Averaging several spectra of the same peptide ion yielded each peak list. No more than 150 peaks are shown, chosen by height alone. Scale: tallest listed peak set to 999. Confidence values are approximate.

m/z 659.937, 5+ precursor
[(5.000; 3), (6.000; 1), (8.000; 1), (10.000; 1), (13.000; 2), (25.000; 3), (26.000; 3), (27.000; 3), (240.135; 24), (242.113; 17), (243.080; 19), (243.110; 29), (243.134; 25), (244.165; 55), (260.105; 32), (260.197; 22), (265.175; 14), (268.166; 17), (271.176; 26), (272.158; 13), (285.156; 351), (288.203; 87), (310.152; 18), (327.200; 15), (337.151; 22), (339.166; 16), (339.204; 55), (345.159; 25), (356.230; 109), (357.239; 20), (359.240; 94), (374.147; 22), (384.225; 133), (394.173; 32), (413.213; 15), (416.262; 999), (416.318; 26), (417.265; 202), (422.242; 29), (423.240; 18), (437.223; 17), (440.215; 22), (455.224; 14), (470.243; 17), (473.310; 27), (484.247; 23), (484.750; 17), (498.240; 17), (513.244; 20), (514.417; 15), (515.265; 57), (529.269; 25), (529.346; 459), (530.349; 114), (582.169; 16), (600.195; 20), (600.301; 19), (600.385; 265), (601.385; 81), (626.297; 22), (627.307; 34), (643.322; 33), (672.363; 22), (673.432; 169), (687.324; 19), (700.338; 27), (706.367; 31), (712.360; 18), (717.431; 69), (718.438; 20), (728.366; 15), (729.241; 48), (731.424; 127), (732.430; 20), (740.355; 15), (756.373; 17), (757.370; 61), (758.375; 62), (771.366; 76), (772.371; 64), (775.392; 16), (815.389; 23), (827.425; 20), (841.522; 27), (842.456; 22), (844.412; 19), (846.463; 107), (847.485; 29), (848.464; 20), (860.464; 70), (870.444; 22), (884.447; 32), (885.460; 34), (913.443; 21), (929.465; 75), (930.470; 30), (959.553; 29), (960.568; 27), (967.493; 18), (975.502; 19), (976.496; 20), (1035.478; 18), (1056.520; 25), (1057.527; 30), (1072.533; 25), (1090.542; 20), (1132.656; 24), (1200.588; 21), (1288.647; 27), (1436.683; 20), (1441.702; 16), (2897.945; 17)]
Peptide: LNVM[Oxidation]QNLLTAHPDVQAVFAQNDEMALGALR (0.65); or LNVMQNLLTAHP[Oxidation]DVQAVFAQNDEMALGALR (0.15); or LNVMQNLLTAH[Oxidation]PDVQAVFAQNDEMALGALR (0.10)
Same sequence; the site is what is uncertain.
Source protein: Ribose import binding protein RbsB (rbsB, P02925) | Protein positions: 195-224 | Taxon: Escherichia coli
Labelled peaks (top candidate): 243.11 -> internal-QN | 265.18 -> y5²⁺ | 271.18 -> y2-NH3 | 288.20 -> y2 | 310.15 -> internal-TAH | 327.20 -> b3 | 359.24 -> y3 | 416.26 -> y4 | 417.27 -> y4 isotope | 423.24 -> internal-LTAH | 440.22 -> internal-PDVQ | 529.35 -> y5 | 530.35 -> y5 isotope | 600.30 -> y11-H2O²⁺ | 600.39 -> y6 | 601.39 -> y6 isotope | 731.42 -> y7 | 732.43 -> y7 isotope | 842.46 -> y8-H2O | 860.46 -> y8 | 975.50 -> y9 | 976.50 -> y9 isotope | 1288.65 -> y12

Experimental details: Sample organism: Escherichia coli. Fragmentation was carried out by HCD.